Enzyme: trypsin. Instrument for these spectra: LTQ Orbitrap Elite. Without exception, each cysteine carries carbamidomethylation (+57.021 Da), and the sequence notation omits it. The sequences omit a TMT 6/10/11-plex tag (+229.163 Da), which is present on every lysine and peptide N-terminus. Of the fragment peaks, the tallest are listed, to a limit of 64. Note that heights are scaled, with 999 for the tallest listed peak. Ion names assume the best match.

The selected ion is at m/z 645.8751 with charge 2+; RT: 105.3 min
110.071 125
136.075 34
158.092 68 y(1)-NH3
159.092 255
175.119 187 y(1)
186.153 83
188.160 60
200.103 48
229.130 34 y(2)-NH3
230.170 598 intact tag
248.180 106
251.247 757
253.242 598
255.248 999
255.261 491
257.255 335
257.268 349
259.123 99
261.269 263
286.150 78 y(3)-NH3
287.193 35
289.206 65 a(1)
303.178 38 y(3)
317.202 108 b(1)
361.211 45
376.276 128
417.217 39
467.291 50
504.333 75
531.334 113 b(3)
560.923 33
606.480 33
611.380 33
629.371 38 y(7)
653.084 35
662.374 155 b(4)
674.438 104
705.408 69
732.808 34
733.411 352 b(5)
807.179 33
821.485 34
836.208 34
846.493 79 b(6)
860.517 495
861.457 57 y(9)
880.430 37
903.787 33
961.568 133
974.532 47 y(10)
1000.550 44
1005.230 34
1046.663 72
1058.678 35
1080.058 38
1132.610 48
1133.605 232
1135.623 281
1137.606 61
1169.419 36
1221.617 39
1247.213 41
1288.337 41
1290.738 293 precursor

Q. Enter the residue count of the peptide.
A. 11 amino acid residues.

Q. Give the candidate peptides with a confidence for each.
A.
1) SLTMALAAGAR 99%

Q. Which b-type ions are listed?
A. b1, b3, b4, b5 and b6.

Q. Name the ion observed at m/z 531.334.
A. Peak m/z 531.334 -> b(3): the first 3 residues (SLT), charge 1+.